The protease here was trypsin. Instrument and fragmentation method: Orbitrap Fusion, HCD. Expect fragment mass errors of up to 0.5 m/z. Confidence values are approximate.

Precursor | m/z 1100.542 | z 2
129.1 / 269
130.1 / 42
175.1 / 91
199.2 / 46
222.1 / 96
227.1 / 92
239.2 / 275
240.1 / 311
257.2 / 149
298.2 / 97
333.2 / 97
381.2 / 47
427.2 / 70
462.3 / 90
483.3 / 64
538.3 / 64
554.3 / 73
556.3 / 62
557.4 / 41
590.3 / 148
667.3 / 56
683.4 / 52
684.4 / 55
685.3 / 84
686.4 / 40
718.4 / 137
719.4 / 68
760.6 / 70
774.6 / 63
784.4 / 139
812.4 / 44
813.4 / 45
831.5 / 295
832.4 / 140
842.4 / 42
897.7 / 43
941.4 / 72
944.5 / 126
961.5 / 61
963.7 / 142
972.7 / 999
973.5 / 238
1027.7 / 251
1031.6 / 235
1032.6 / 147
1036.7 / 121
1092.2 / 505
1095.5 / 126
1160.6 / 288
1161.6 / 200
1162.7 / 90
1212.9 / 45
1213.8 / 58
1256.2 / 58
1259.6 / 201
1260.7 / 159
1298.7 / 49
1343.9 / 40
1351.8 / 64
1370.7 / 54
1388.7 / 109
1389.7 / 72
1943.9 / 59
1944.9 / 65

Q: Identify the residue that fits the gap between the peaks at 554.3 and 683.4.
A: The spacing comes out at 129.1. That corresponds to glutamate (E), residue mass 129.0.

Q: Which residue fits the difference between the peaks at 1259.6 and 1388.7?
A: The two peaks differ by 129.1; this matches glutamate (E), residue mass 129.0.

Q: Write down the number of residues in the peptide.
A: Length: 19 residues.

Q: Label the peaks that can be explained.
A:
972.7	y17(2+)
240.1	b2-NH3
831.5	y7
1160.6	y10
239.2	b2-H2O
1027.7	y18-H2O(2+)
1031.6	y9
1259.6	y11
1161.6	y10 13C
1260.7	y11 13C
257.2	b2
590.3	y5
1032.6	y9 13C
963.7	y17-H2O(2+)
832.4	y7 13C
784.4	a7
718.4	y6
944.5	y8
1036.7	y18(2+)
1388.7	y12
333.2	y3
175.1	y1
462.3	y4
685.3	b12(2+)
554.3	b5
941.4	b8
1389.7	y12 13C
719.4	y6 13C
1944.9	y17 13C
483.3	b4
1943.9	y17
1370.7	y12-H2O
683.4	b6
813.4	y7-H2O
812.4	b7

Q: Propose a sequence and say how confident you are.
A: KQPEAEEEVESILQQEASR, 0.99

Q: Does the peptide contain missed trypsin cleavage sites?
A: missed=1; after K1.

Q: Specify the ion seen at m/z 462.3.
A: The ion at m/z 462.3 is y4, corresponding to the last 4 residues (EASR), charge 1+.